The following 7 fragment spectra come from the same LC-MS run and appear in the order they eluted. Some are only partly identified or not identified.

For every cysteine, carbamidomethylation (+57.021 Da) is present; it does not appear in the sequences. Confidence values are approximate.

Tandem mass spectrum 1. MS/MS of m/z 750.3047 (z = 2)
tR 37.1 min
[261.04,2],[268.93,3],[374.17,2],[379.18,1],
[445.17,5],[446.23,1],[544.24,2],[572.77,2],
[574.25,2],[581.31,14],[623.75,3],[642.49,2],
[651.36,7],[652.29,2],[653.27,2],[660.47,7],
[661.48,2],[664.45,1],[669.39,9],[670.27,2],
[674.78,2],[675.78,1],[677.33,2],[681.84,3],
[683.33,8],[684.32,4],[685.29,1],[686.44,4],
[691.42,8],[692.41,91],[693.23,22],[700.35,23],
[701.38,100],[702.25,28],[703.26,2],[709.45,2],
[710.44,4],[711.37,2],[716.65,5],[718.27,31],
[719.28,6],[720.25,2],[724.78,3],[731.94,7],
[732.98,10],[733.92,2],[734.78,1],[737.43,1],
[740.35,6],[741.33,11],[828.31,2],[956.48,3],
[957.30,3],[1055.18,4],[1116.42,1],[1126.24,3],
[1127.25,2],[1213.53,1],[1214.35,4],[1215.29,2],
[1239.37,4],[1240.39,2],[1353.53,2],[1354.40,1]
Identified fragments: y4 = 445.17 | y8 = 956.48 | y11 2+ +MQM(ox) = 681.84 | b2 +HM = 268.93 | b8 = 1055.18 | b9 +A = 1126.24 | b10 +L = 1239.37 | b11 +N = 1353.53 | y10-NH3 = 1214.35 | b6-H3PO4 = 700.35 | b7-H3PO4 = 828.31 | parent-H3PO4 2+ = 701.38 | parent-H2O 2+ = 741.33 | y4 isotope = 446.23 | b9 isotope = 1127.25 | y10-NH3 isotope = 1215.29 | b10 isotope = 1240.39 | b11 isotope = 1354.40
First choice: HMQM(ox)S(ph)SQEALNK
ID confidence: likely, 65%
Other possibilities: HMQM(ox)SS(ph)QEALNK (long shot, 30%)
Same sequence; the site is what is uncertain.

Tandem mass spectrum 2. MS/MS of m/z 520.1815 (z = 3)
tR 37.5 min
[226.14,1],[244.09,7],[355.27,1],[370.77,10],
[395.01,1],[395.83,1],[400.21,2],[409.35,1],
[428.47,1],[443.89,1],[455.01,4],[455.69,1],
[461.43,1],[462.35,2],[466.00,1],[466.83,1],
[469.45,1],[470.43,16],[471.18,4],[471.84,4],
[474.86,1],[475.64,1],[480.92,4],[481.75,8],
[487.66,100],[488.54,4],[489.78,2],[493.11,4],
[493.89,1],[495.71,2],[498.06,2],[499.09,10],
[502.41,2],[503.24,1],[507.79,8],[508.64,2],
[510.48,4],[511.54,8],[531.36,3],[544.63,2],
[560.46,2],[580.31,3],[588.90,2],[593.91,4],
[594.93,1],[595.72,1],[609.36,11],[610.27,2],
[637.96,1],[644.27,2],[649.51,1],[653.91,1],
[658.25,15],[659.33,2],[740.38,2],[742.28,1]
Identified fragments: y2 +PK = 244.09 | y9 2+ = 580.31 | b3 +M(ox)HD = 400.21 | b9 2+ = 593.91 | b10 2+ +E = 658.25 | y9-H3PO4 2+ = 531.36 | y10-H3PO4 2+ = 588.90 | b9-H3PO4 2+ = 544.63 | b10-H3PO4 2+ = 609.36 | parent-H3PO4 3+ = 487.66
First choice: M(ox)HDS(ph)HLS(ph)SDEPK
ID confidence: toss-up, 60%
Other possibilities: M(ox)HDS(ph)HLSS(ph)DEPK (toss-up, 40%)
Same sequence; the site is what is uncertain.

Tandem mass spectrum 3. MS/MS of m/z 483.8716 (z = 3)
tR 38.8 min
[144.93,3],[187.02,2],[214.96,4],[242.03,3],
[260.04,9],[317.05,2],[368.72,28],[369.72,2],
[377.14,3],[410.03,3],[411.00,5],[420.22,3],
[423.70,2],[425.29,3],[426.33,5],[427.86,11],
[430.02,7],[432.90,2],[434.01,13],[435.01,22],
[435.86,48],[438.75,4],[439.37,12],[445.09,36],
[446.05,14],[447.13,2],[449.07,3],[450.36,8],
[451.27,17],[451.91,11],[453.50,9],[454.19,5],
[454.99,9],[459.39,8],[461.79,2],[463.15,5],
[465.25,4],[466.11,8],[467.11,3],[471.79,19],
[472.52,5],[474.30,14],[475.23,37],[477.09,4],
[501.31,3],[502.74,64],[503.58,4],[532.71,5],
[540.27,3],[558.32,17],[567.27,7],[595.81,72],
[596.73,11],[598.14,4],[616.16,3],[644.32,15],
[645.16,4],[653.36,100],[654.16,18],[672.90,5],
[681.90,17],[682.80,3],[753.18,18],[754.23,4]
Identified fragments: y4 = 540.27 | y6 2+ +PV = 368.72 | y7 2+ +T(ph) = 459.39 | y8 2+ +S = 502.74 | y9 2+ +E = 567.27 | y10 2+ +G = 595.81 | y11 2+ +D = 653.36 | y11 3+ = 435.86 | y12 2+ +G = 681.90 | y12 3+ = 454.99 | b2 +SG = 144.93 | b3 +D = 260.04 | b4 +G = 317.05 | y9-H2O 2+ = 558.32 | y11-H2O 2+ = 644.32 | b3-H2O = 242.03 | b7-H3PO4 = 616.16 | parent-H3PO4 3+ = 451.27
First choice: SGDGEST(ph)PVEHVR
ID confidence: very likely, 90%
Other possibilities: SGDGES(ph)TPVEHVR (long shot, 5%)
Same sequence; the site is what is uncertain.
Modifications: phosphorylation on T7 | Explained intensity: 54% | Cleavages seen: 8 of 12 | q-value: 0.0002

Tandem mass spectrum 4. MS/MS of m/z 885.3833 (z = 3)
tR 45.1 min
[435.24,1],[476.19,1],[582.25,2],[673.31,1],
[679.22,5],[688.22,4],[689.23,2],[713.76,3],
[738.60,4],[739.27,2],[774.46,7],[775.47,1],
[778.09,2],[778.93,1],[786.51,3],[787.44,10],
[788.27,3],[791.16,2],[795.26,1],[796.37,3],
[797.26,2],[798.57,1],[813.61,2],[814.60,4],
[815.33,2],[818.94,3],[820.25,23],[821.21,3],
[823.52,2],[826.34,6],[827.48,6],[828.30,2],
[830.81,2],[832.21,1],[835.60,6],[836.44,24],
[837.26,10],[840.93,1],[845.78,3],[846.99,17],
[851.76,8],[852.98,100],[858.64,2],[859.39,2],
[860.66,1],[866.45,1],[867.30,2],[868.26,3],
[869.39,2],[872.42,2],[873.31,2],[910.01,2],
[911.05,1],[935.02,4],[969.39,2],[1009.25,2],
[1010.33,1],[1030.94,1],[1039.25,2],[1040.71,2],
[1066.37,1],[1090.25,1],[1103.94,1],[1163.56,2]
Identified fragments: y9 = 1009.25 | b18-H3PO4 2+ = 774.46 | b20-H3PO4 2+ = 851.76 | b21-H3PO4 2+ = 935.02 | parent-H3PO4 3+ = 852.98 | y9 isotope = 1010.33
First choice: GGALREERPGAAGGGAS(ph)APGS(ph)PDETAR
ID confidence: very likely, 90%
Modifications: phosphorylation on S17 and phosphorylation on S21 | Explained intensity: 38% | Cleavages seen: 1 of 26 | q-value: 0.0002

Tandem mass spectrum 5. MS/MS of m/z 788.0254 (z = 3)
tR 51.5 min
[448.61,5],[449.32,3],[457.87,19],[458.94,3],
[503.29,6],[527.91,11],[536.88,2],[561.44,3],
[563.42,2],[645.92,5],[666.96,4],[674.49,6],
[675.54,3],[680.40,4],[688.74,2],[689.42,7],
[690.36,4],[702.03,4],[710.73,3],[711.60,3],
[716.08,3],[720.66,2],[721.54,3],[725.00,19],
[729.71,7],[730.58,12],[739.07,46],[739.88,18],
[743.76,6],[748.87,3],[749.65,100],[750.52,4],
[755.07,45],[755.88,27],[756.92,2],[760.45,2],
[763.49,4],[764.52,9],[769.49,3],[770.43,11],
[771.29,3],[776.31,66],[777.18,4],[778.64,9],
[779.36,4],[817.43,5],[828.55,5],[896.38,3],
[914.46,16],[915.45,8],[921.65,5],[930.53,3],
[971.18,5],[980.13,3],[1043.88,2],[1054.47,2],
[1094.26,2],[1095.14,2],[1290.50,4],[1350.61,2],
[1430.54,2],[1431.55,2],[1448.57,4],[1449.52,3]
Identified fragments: y4 = 503.29 | y6 +GE = 689.42 | y7 +Q = 817.43 | y8 +P = 914.46 | y8 2+ = 457.87 | b12 = 1290.50 | b12 2+ = 645.92 | b14 +GT = 1448.57 | b14 2+ = 725.00 | b11-H3PO4 2+ = 561.44 | b14-H3PO4 = 1350.61 | b15-H2O 2+ = 764.52 | y6 isotope = 690.36 | y8 isotope = 915.45 | b14 isotope = 1449.52
First choice: LPAPQEDTAS(ph)EAGTPQGEVQTR
ID confidence: likely, 80%
Other possibilities: LPAPQEDT(ph)ASEAGTPQGEVQTR (long shot, 5%)
Same sequence; the site is what is uncertain.

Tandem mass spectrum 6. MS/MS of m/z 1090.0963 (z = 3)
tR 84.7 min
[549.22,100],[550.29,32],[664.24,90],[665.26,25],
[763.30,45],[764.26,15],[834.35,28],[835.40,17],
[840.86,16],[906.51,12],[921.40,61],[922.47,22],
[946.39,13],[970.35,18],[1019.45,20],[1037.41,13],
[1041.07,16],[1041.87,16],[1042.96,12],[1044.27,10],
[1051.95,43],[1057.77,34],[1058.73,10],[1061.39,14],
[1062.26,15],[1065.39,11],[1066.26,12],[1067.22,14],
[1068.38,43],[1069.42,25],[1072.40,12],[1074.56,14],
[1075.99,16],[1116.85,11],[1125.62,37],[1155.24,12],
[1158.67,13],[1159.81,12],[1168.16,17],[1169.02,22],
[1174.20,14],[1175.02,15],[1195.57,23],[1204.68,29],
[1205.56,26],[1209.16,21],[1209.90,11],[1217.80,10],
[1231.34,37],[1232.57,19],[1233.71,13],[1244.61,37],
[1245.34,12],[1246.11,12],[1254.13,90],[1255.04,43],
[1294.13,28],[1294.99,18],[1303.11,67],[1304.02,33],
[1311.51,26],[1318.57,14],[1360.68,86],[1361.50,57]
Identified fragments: y4 = 549.22 | y5 +D = 664.24 | y6 +V = 763.30 | y7 +A = 834.35 | y8 +S = 921.40 | y9 +F = 1068.38 | y10 +Y = 1231.34 | b10 = 1061.39 | b17 2+ = 1019.45 | b20 2+ +YFS = 1217.80 | b22 2+ +AV = 1303.11 | b23 2+ +D = 1360.68 | b16-H3PO4 2+ = 906.51 | b16-H2O 2+ = 946.39 | b17-H3PO4 2+ = 970.35 | b18-H3PO4 2+ = 1051.95 | b19-H3PO4 2+ = 1125.62 | b20-H3PO4 2+ = 1169.02 | b21-H3PO4 2+ = 1204.68 | b21-H2O 2+ = 1244.61 | b22-H3PO4 2+ = 1254.13 | b23-H3PO4 2+ = 1311.51 | parent-H3PO4 3+ = 1057.77 | y4 isotope = 550.29 | y5 isotope = 665.26 | y6 isotope = 764.26 | y7 isotope = 835.40 | y8 isotope = 922.47 | y9 isotope = 1069.42
First choice: SAVHYDEDSGS(ph)EEET(ph)LQYFSAVDPNYR
ID confidence: long shot, 15%
Other possibilities: S(ph)AVHYDEDSGS(ph)EEETLQYFSAVDPNYR (long shot, 15%); S(ph)AVHYDEDSGSEEET(ph)LQYFSAVDPNYR (long shot, 15%); S(ph)AVHYDEDS(ph)GSEEETLQYFSAVDPNYR (long shot, 15%)
Same sequence; the site is what is uncertain.

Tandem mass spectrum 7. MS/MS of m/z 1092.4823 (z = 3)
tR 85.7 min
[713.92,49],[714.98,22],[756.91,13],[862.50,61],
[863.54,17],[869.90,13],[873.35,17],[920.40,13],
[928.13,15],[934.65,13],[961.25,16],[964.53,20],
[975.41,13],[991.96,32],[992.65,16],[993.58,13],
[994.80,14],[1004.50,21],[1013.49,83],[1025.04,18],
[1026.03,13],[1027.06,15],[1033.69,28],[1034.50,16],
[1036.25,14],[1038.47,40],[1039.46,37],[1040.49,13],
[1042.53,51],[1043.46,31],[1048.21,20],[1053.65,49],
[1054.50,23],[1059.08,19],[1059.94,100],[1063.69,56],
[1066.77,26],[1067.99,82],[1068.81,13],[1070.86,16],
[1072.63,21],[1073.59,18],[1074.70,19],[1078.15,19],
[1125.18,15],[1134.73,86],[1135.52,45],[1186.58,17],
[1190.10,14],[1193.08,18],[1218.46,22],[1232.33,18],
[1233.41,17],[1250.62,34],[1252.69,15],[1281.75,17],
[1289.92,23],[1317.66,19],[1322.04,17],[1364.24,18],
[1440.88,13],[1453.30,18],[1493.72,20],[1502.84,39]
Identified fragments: y9 = 873.35 | y20 2+ = 1013.49 | y23 2+ +PQQ = 1190.10 | y24 2+ +G = 1218.46 | y27 2+ +FGS = 1364.24 | b12 = 1250.62 | b24 2+ = 1252.69 | b29 2+ = 1453.30 | b30 2+ +V = 1502.84 | b25-H3PO4 2+ = 1232.33 | parent-H3PO4 3+ = 1059.94
First choice: SGAWFFGSGPQQPSQDGTLS(ph)DTATGAGSEVPR
ID confidence: toss-up, 40%
Other possibilities: SGAWFFGSGPQQPS(ph)QDGTLSDTATGAGSEVPR (long shot, 15%); SGAWFFGSGPQQPSQDGT(ph)LSDTATGAGSEVPR (long shot, 15%); SGAWFFGSGPQQPSQDGTLSDT(ph)ATGAGSEVPR (long shot, 10%)
Same sequence; the site is what is uncertain.

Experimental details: Species of origin: Mus musculus. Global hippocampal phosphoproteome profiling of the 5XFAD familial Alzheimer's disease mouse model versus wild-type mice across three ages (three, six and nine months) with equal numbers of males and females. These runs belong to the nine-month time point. Hippocampus lysed in 2% SDS with protease/phosphatase inhibitors, FASP digestion with LysC/trypsin, C18 desalting, TiO2 phosphopeptide enrichment; 300 ng injected, randomized; NanoAcquity UPLC with Orbitrap Elite LC-MS/MS. Proteins were subjected to digestion with trypsin. Acquisition: CID on LTQ Orbitrap Elite. Expect fragment mass errors of up to 0.5 m/z.